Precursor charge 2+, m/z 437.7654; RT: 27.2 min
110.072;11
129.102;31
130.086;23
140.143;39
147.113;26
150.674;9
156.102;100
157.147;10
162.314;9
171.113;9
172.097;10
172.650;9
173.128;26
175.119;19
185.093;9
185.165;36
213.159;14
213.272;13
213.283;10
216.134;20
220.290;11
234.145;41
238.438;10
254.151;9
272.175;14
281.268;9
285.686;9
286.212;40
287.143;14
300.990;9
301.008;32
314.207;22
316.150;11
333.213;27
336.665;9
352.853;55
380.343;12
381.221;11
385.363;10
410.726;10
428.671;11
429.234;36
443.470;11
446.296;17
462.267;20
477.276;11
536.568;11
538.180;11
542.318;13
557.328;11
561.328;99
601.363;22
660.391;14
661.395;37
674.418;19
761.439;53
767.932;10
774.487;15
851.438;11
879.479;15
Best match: LK[Lactyl]DIVSK
Estimated probability: 90%
Modified residues: lactylation on K2
Monoisotopic mass: 873.5171 Da
Explained intensity: 37%
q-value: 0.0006
Measured neutral mass: 873.516 Da
Order not shown by the fragments: none
Labelled peaks:
y1-H2O: 129.102
y1-NH3: 130.086
y1: 147.113
y2-H2O: 216.134
y2: 234.145
a2: 286.212
b2: 314.207
y3: 333.213
y6++: 381.221
b3: 429.234
y4: 446.296
b4: 542.318
y5: 561.328
y6: 761.439

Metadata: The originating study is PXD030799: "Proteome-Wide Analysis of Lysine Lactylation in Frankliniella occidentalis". Material from Frankliniella sp. BIOUG14947-G11 was analysed. Sample conditions: material: whole insect; extract: anti-lactyllysine immunoaffinity enrichment. Digestion enzyme: trypsin. Acquisition: HCD on Q Exactive HF.